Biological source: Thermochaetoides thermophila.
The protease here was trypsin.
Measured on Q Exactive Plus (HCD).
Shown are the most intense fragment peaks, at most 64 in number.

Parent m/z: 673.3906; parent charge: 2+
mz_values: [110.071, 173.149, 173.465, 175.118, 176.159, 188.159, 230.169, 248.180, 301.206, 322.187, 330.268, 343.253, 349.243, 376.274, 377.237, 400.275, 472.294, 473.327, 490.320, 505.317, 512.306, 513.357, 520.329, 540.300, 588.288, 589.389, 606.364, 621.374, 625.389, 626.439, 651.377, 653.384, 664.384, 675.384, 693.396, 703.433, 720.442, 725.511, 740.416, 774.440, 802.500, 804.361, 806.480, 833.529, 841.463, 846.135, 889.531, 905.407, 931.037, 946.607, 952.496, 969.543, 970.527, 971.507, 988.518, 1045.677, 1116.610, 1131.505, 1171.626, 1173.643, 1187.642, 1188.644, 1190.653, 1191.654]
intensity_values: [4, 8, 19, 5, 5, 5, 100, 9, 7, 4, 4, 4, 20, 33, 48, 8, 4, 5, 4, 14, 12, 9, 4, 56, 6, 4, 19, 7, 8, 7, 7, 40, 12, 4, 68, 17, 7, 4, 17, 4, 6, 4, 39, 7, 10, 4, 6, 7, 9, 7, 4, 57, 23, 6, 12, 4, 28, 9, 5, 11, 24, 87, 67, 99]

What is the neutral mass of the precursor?
Neutral mass: 1344.767 Da; formula: (m/z − 1.00728) × 2.

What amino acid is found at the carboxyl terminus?
K, lysine.

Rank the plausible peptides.
(+229.16)-FYISTEK(+229.16)
Estimated probability: 99%
Next best: none

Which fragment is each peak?
tag ion 230.169; a1 349.243; y1 376.274; b1 377.237; y2 505.317; a2 512.306; b2 540.300; y3 606.364; a3 625.389; b3 653.384; p-H2O 2+ 664.384; y4-H2O 675.384; y4 693.396; b4 740.416; y5 806.480; b5 841.463; b6-H2O 952.496; y6 969.543
Likely also present: (+229.16)-IFVGGVSPETTDHEFR (3+), giving y1 175.118; y2 322.187; b2 490.320; y4 588.288; b3 589.389; b5 703.433; b6 802.500; y6 804.361; b7 889.531; y7 905.407; y9 1131.505